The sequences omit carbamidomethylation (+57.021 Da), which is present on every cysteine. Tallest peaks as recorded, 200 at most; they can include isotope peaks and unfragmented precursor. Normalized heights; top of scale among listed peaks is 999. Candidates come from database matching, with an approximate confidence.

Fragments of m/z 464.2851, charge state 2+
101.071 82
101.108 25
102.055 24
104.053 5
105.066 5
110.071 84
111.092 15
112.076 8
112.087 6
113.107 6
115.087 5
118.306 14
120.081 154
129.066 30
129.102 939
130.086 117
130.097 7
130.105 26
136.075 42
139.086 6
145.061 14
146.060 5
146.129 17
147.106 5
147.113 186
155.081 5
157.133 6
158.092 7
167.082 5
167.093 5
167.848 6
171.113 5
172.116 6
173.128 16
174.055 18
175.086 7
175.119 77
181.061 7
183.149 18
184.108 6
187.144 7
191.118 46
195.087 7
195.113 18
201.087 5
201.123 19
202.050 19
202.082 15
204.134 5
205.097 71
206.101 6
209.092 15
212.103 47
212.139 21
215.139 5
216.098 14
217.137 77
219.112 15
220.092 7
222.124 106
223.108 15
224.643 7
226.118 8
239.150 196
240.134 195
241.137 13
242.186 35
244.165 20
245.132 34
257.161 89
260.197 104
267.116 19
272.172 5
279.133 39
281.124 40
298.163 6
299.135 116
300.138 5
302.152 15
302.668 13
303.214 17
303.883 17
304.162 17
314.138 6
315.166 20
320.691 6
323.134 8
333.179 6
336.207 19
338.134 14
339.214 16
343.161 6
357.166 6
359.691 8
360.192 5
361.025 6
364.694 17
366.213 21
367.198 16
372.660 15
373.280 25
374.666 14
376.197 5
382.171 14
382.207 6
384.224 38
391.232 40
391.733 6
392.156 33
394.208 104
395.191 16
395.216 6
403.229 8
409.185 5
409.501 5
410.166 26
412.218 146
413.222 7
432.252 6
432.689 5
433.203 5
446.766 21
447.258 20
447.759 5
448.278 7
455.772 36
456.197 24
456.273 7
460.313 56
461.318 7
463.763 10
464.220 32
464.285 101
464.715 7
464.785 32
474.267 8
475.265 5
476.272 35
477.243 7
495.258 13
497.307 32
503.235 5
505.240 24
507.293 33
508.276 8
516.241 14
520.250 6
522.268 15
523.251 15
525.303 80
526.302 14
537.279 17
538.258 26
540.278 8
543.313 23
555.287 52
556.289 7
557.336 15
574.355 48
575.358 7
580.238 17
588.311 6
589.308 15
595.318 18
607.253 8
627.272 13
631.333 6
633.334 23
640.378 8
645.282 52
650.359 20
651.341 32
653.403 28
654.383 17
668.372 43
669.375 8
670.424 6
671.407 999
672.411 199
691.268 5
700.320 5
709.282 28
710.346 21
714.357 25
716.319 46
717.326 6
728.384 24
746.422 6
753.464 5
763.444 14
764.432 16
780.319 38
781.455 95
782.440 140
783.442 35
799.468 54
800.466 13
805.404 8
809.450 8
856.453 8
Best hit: KQPNSILK (prob. 99%)
Molecular formula: C41H74N12O12; Calculated monoisotopic mass: 926.5549 Da; Precursor error: +0.8 ppm; Cleavages seen: 7 of 7; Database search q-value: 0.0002; Protein: Leiomodin-2 (LMOD2, Q6P5Q4); Location: 487-494
Ion assignments:
101.07: imm(Q)
101.11: a1
129.10: y1-H2O
130.09: y1-NH3
130.11: y1-H2O M+1
147.11: y1
173.13: internal SI-CO
184.11: internal PN-CO
201.12: internal SI
202.08: internal NS
212.10: internal PN
226.12: b4-NH3++
239.15: b2-H2O
240.13: b2-NH3
241.14: b2-NH3 M+1
242.19: y2-H2O
257.16: b2
260.20: y2
281.12: internal PNS-H2O
299.14: internal PNS
300.14: internal PNS M+1
315.17: internal NSI
336.21: y6++
373.28: y3
391.23: b7++
391.73: b7++ M+1
412.22: internal PNSI
413.22: internal PNSI M+1
455.77: precursor-NH3++
456.27: precursor-NH3++ M+1
460.31: y4
461.32: y4 M+1
464.29: precursor++
464.79: precursor++ M+1
525.30: internal PNSIL
526.30: internal PNSIL M+1
537.28: b5-H2O
538.26: b5-NH3
555.29: b5
556.29: b5 M+1
574.36: y5
575.36: y5 M+1
640.38: a6
650.36: b6-H2O
651.34: b6-NH3
653.40: y6-H2O
654.38: y6-NH3
668.37: b6
669.38: b6 M+1
671.41: y6
672.41: y6 M+1
753.46: a7
763.44: b7-H2O
764.43: b7-NH3
781.46: b7
782.44: y7-NH3
783.44: y7-NH3 M+1
799.47: y7
800.47: y7 M+1

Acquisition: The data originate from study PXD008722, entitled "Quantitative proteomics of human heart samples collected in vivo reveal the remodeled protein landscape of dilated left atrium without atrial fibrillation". Origin (species): Homo sapiens. The sample: material: right atrium biopsy; clinical group: mitral valve regurgitation; fraction: 6. The digesting enzyme was trypsin. MS instrument: Q Exactive | fragmentation: HCD.